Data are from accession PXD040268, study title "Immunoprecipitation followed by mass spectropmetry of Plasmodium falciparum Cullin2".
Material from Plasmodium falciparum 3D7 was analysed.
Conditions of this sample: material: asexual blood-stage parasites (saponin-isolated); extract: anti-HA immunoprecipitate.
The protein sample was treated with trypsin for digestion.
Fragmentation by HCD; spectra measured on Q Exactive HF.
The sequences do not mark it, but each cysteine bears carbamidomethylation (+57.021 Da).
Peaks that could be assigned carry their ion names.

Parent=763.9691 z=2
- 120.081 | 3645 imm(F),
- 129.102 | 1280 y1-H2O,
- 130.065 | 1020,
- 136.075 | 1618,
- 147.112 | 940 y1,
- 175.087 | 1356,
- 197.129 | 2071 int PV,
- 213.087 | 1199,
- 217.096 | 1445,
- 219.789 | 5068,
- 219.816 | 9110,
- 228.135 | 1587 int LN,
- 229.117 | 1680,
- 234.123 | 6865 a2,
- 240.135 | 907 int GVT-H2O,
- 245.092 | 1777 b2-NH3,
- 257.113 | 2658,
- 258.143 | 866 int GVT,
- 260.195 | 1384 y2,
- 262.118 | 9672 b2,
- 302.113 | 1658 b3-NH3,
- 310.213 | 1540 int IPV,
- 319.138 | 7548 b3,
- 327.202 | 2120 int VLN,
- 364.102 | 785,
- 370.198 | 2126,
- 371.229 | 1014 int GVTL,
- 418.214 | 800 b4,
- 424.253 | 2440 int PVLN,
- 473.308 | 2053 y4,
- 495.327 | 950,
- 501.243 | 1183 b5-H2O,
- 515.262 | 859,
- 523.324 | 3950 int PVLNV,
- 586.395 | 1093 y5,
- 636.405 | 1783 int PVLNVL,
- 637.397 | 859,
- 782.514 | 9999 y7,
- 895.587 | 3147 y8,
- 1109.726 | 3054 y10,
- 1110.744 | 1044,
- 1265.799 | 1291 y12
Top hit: NFGVTLIPVLNVLK (very strong)
Elemental formula: C73H123N17O18
Error: +0.3 ppm
Intensity explained: 70%
Cleavages seen: 9 of 13